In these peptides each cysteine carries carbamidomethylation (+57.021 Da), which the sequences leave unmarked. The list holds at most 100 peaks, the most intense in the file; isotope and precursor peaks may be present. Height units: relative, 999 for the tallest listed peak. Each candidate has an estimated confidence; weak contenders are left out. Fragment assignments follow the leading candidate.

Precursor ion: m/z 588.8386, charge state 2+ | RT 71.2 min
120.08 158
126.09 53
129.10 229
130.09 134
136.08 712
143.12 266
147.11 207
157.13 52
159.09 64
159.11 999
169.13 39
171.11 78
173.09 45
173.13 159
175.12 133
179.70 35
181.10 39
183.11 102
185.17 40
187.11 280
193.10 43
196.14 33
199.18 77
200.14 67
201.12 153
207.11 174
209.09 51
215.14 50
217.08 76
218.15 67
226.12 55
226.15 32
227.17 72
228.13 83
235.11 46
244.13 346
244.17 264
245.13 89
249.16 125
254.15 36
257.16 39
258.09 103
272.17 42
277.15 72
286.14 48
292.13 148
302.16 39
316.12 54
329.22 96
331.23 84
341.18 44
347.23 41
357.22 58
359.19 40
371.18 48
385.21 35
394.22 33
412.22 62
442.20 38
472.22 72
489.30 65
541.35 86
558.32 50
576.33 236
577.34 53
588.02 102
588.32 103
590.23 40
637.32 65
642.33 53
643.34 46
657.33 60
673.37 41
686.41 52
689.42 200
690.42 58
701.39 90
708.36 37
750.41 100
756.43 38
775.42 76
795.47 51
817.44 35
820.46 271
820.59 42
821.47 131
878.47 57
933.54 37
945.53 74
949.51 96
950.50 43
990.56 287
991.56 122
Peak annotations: 147.11 [y1+ +K]; 218.15 [y2+ +A]; 331.23 [y3+ +I]; 489.30 [y5+ +GT]; 576.33 [y6+ +S]; 689.42 [y7+ +L]; 820.46 [y8+ +M]; 933.54 [y9+ +I]; 990.56 [y10+ +G]; 187.11 [b2+ +SV]; 244.13 [b3+ +G]; 357.22 [b4+ +I]; 129.10 [y1-H2O+]; 130.09 [y1-NH3+]; 200.14 [y2-H2O+]; 201.12 [y2-NH3+]; 558.32 [y6-H2O+]; 226.12 [b3-H2O+]; 159.11 [a2+]; 329.22 [a4+]; 302.16 [internal GIM]; 359.19 [internal LSGT]; 245.13 [b3+ isotope]; 577.34 [y6+ isotope]; 690.42 [y7+ isotope]; 821.47 [y8+ isotope]; 991.56 [y10+ isotope]
Match: SVGIMLSGTIAK
Assignment confidence: 0.99
Modifications: none
Elemental formula: C51H93N13O16S
Matched intensity: 45%
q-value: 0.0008
Order taken from the database: S1-V2, G8-T9

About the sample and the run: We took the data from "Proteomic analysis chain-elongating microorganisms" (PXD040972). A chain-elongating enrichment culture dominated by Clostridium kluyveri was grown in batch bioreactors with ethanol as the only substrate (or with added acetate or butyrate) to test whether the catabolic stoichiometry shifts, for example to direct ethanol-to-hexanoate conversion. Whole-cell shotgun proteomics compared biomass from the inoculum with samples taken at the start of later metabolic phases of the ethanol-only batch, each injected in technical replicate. Conditions of this sample: organism: Clostridium kluyveri-dominated enrichment culture; material: cell pellet; medium: mineral medium. Digestion was done with trypsin. The measurements used Q Exactive as the mass spectrometer and HCD for fragmentation.